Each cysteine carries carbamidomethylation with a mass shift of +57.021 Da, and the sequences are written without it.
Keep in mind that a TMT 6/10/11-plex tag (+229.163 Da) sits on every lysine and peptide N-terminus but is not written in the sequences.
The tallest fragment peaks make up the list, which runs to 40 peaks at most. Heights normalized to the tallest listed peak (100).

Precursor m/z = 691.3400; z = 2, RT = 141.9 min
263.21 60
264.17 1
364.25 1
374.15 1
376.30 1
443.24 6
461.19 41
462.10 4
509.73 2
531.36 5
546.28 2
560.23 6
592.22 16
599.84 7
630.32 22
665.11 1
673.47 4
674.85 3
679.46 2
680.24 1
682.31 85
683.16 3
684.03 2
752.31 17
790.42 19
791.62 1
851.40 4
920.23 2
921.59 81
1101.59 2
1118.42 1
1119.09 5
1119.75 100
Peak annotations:
* 263.21 = y2
* 364.25 = y3
* 443.24 = y4-H2O
* 461.19 = y4
* 462.10 = y4 iso1
* 531.36 = b3
* 592.22 = y5
* 630.32 = b4
* 682.31 = parent-H2O++
* 752.31 = y6
* 790.42 = b5
* 791.62 = b5 iso1
* 851.40 = y7
* 921.59 = b6
* 1101.59 = b8-H2O
* 1119.75 = b8
Matches:
1. DSVVCMPTPF - 99%
Modifications: only the fixed ones; Calculated monoisotopic mass: 1380.6620 Da; Bond coverage: 6 of 9; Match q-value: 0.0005; Protein match: Vesicle-fusing ATPase (PAPYR_9961, A0ABQ8U9R8); Position in protein: 478-487; Taxon: Paratrimastix pyriformis; Observed mass: 1380.665 Da; Termini: one end was not made by the enzyme; Order taken from the database: D1-V3, P9-F10

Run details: In terms of species, the sample is from Paratrimastix pyriformis. Sample conditions: material: cells; tmt channels: differential centrifugation subcellular fractions (LOPIT). The protease used was trypsin. Peptides were fragmented with CID and the spectra were recorded on Orbitrap Fusion. The fragment scans are low resolution (about ±0.5 m/z).